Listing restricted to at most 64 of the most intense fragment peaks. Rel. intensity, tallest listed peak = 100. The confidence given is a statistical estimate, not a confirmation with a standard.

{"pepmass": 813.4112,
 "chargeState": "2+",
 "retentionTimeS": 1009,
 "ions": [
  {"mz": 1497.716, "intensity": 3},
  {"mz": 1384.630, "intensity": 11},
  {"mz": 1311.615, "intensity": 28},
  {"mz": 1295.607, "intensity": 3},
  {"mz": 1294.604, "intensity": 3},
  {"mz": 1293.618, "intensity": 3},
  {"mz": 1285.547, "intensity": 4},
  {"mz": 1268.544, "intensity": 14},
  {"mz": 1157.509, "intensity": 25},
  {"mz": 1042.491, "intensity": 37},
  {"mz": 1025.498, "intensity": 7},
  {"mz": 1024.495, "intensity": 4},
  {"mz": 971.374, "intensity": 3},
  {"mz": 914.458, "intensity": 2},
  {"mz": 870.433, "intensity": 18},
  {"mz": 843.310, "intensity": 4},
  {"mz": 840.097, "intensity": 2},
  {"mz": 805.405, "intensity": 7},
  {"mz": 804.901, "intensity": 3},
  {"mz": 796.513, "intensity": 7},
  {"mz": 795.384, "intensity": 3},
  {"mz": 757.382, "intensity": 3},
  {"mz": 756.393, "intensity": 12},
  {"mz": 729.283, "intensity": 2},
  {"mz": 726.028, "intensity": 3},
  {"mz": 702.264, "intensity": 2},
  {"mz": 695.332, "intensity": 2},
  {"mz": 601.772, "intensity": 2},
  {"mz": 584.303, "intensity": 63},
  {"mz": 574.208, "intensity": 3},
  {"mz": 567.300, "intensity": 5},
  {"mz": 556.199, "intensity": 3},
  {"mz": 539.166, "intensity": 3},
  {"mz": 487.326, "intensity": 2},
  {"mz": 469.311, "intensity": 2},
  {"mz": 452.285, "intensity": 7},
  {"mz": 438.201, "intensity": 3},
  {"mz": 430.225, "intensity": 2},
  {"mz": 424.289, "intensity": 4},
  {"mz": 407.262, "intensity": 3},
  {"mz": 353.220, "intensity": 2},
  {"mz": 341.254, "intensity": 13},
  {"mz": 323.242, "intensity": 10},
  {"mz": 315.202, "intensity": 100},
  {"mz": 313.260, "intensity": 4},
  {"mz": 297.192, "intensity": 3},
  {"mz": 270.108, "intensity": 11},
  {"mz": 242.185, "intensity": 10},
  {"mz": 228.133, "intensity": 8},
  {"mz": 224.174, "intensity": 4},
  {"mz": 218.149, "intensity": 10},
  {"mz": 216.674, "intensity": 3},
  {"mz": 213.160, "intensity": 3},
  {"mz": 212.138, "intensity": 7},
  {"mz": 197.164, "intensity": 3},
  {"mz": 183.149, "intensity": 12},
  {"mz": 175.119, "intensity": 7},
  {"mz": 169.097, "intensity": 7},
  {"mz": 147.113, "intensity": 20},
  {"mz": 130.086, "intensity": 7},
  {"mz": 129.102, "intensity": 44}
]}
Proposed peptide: KLVQDGDGTQPGDPAK (99%)
Formula: C68H112N20O26
Bonds covered: 12 of 15
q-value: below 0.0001
Species: Frankia alni
Precursor neutral mass: 1624.808 Da
Annotated peaks: 129.102 -> y1-H2O, 130.086 -> y1-NH3, 147.113 -> y1, 169.097 -> internal PA, 213.160 -> internal LV, 218.149 -> y2, 224.174 -> b2-H2O, 228.133 -> internal VQ, 242.185 -> b2, 270.108 -> internal PGD, 297.192 -> y3-H2O, 313.260 -> a3, 315.202 -> y3, 323.242 -> b3-H2O, 341.254 -> b3, 430.225 -> y4, 438.201 -> internal PGDPA, 452.285 -> b4-NH3, 469.311 -> b4, 584.303 -> y6, 695.332 -> y7-NH3, 756.393 -> b7, 804.901 -> precursor-NH3 2+, 870.433 -> y9, 914.458 -> b9, 1024.495 -> b10-H2O, 1025.498 -> b10-NH3, 1042.491 -> y11, 1157.509 -> y12, 1268.544 -> y13-NH3, 1285.547 -> y13, 1293.618 -> b13-H2O, 1294.604 -> b13-NH3, 1295.607 -> b13-NH3 iso1, 1311.615 -> b13, 1384.630 -> y14, 1497.716 -> y15

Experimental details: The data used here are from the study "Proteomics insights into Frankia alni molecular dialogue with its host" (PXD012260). The sample was taken from Frankia alni ACN14a. The peptides result from digestion with trypsin. Data were collected on Q Exactive.